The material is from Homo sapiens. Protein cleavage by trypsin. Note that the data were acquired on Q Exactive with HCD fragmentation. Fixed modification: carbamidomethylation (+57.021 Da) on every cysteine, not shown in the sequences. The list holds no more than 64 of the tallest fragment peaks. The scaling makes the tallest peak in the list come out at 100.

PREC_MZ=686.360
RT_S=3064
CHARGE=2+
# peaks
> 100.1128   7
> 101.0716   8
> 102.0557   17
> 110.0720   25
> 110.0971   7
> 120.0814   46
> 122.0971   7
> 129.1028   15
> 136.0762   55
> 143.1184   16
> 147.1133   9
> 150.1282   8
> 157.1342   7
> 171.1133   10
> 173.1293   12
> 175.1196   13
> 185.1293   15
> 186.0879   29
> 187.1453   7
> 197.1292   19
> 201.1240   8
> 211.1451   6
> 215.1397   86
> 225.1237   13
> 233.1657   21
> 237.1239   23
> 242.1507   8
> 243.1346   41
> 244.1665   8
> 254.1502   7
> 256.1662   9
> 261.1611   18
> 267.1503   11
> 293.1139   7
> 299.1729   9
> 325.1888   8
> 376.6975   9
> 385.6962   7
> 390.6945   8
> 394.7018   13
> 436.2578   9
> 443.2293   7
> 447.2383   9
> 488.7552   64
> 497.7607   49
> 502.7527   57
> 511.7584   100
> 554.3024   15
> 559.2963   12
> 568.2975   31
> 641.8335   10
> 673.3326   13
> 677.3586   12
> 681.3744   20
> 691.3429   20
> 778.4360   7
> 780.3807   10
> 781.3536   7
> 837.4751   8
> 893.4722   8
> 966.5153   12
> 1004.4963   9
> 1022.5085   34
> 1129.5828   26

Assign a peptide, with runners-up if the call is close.
ELYERPPHLFA 99%

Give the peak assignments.
237.1239	y2
681.3744	y6
837.4751	y7
966.5153	y8
1129.5828	y9
243.1346	b2
691.3429	b5
394.7018	b6²⁺
443.2293	b7²⁺
1022.5085	b8
511.7584	b8²⁺
568.2975	b9²⁺
641.8335	b10²⁺
225.1237	b2-H2O
673.3326	b5-H2O
385.6962	b6-H2O²⁺
1004.4963	b8-H2O
502.7527	b8-H2O²⁺
559.2963	b9-H2O²⁺
102.0557	a1
215.1397	a2
677.3586	prec-H2O²⁺
233.1657	internal LF-CO
261.1611	internal LF
293.1139	internal YE
110.0720	imm(H)
120.0814	imm(F)
136.0762	imm(Y)

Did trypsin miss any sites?
None were missed.